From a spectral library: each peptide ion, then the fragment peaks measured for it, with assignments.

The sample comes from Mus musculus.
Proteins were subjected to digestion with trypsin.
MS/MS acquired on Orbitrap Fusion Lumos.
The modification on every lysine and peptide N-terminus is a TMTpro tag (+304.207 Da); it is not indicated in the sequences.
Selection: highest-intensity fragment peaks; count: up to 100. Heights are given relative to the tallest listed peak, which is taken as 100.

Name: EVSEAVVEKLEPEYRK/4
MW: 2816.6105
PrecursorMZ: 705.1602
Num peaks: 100
120.081 3
136.075 4 imm Y
171.119 7
173.149 3
175.119 5
230.170 28
233.180 5
279.141 4
288.203 4
305.214 21 tag ion
319.194 3
338.182 3
366.199 5
388.288 15
394.171 4
406.263 3 a1
407.192 5
434.257 20 b1
451.320 20 y1
452.283 5
478.277 5
490.281 4 y5-NH3^2
533.326 15 b2
558.009 5
564.276 3
565.365 3
602.345 5 b3-H2O
615.367 5
633.707 3 y10^3
636.403 9
661.420 3 int(VEK)
675.437 4 int(EKL)
690.415 3 y12^3
696.409 4
721.405 3 a4
731.388 3 b4-H2O
749.400 23 b4
770.484 41 y3
775.499 13
790.107 3
795.457 4 y15^3
804.478 3 int(EKLE)
820.437 40 b5
837.440 3
841.463 8
846.525 3
858.150 3
876.821 3
886.498 16
903.551 3
919.502 3 b6
959.620 3
979.551 10 y5-NH3
996.579 72 y5
1018.571 7 b7
1083.586 3
1125.623 10 y6
1147.617 6 b8
1164.641 5
1192.690 3 y15^2
1220.667 3
1232.673 5
1233.677 22
1238.696 62
1238.709 7 y7
1240.159 3
1248.656 10
1249.182 6
1264.178 4
1409.311 100 p^2
1425.804 3
1579.915 11 b9
1645.928 6
1666.923 5
1671.007 5 y8
1693.002 7 b10
1743.986 3
1782.013 4
1800.049 12 y9
1822.046 27 b11
1838.002 21
1844.069 3
1899.115 9 y10
1914.106 4
1998.198 5 y11
2048.138 5 b13
2069.228 3 y12
2070.230 7 y12 isotope
2130.190 3
2212.188 4
2225.214 3
2285.291 9 y14
2385.340 13
2385.371 8
2513.388 3
2585.421 3
2587.455 4
2658.482 41
2686.476 3
2800.619 5
Confidence: 0.99

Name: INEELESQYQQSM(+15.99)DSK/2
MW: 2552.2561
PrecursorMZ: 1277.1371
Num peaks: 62
111.032 5
116.838 4
120.708 5
141.835 5
148.280 5
230.170 41
232.177 9
258.493 6
276.215 7
288.810 6
305.214 47 tag ion
376.287 10
376.660 8
390.303 47 a1
416.202 8
417.295 7
418.298 87 b1
425.766 8
436.310 8
440.642 7
451.320 41 y1
532.341 38 b2
538.352 100 y2
633.388 11 a3
653.378 42 y3
661.383 49 b3
675.849 8
710.399 15
736.414 30 y4-CH4SO
762.431 21 a4
790.426 70 b4
800.414 10 y4
823.448 64 y5-CH4SO
886.487 9 b5-NH3
887.449 22 y5
903.508 61 b5
934.483 21
951.505 26 y6-CH4SO
980.478 9
1015.505 23 y6
1032.553 75 b6
1062.545 10
1079.563 18 y7-CH4SO
1119.584 32 b7
1136.613 12
1229.625 22 b8-H2O
1242.630 31 y8-CH4SO
1247.641 35 b8
1268.626 11 p-NH3^2
1306.621 18 y8
1382.712 10 a9
1393.697 11
1410.708 23 b9
1457.720 24 y10-CH4SO
1510.760 9 a10
1521.718 17 y10
1538.760 12 b10
1568.753 11
1586.760 10 y11-CH4SO
1666.826 11 b11
2471.247 13
2489.261 50
Confidence: 0.99

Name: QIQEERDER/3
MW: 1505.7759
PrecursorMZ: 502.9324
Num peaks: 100
110.071 6
112.087 4 imm R-NH3
115.087 2
116.070 2
136.071 2
138.068 5
154.086 2
158.092 5 y1-NH3
175.086 2
175.119 36 y1
230.170 4
242.150 2 int(IQ)
248.193 2
251.171 1
269.124 4
272.136 2 int(RD)
286.150 6 y2-H2O
304.161 100 y2
304.182 2
305.214 7 tag ion
312.178 2
314.144 1
322.241 7
343.663 2 y5-H2O^2
355.207 2
364.831 2
384.218 2
401.177 4 y3-H2O
405.277 3 a1
414.235 4
416.218 4
419.188 6 y3
424.835 4
433.272 28 b1
446.233 2
451.318 4
462.292 2
471.228 10
471.275 4
487.257 2
491.276 3
494.294 2
518.361 2 a2
534.355 2
537.762 2 y8^2
544.805 3 b6^2
546.356 9 b2
549.283 1
558.264 3 y4-NH3
575.288 2 y4
598.354 2
599.286 3
637.808 2
639.310 5
644.300 2
658.279 2
664.816 2
673.328 6
674.414 6 b3
687.308 5 y5-NH3
704.331 15 y5
773.342 2
786.431 1 b4-NH3
787.318 1
798.333 2
803.456 4 b4
816.346 6 y6-NH3
833.369 2 y6
838.506 3
843.531 2
849.426 2
884.372 2
901.398 3
909.372 2
918.413 2
926.394 2
927.379 6
944.404 9 y7-NH3
971.506 1
975.515 3
1004.553 4
1014.481 3
1030.481 3
1032.484 2
1042.490 4
1043.490 11
1057.486 8 y8-NH3
1074.509 3 y8
1077.502 1
1131.641 9
1144.535 2
1149.554 2
1172.536 2
1177.542 2
1194.560 2
1203.626 31 b7
1304.672 5
1329.620 4
1346.644 23
1378.650 3
Confidence: 0.99

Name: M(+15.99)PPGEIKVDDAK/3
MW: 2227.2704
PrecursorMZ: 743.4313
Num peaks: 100
175.119 7
176.159 4
179.170 5
230.170 20
232.177 15
251.205 3
276.216 4
277.219 9
305.214 33 tag ion
321.209 5
323.225 4
335.248 5
344.263 5
360.257 23
381.177 7 int(PPGE)
388.252 65
388.287 8
432.300 4
451.320 17 y1
452.250 65 b1
452.287 3
490.293 5
494.261 6 int(PPGEI)
522.357 49 y2
593.016 5 y11^3
593.352 12
603.379 4
637.384 21 y3
657.909 6
689.909 5
691.442 12
695.914 4
722.099 39 p-CH4SO^3
725.452 12
752.412 22 y4
767.424 3
768.423 10 b5-CH4SO
783.443 4
795.374 36
795.453 4
808.453 4
823.953 4
839.487 7
851.478 17 y5
880.014 3 y11-H2O^2
880.516 10 y11-NH3^2
926.561 5 int(PPGEIK)
999.059 5
1002.073 11
1003.685 4
1025.634 5
1029.054 4
1034.073 4
1095.552 4
1122.645 4
1125.659 5
1140.657 9
1153.666 5
1252.742 4
1255.693 9
1283.776 8 y6
1327.724 5
1367.772 4
1371.775 4
1396.866 7 y7
1412.880 4 b8-CH4SO
1422.798 3
1454.764 4
1462.781 4
1482.797 7
1518.836 7
1526.902 4
1545.864 3
1547.804 4
1582.922 4 y9
1599.888 6
1601.906 5
1615.897 10
1616.901 49
1636.941 5
1642.932 7 b10-CH4SO
1678.970 18
1680.991 4
1700.929 4
1734.995 6
1772.983 4
1775.009 5
1777.035 50 y11
1826.988 3
1842.002 5
1843.004 15
1854.018 4
1907.990 7
1917.952 4
1933.103 4
1986.117 4
2004.143 55
2068.139 19
2165.283 100
2213.241 3
Confidence: 0.99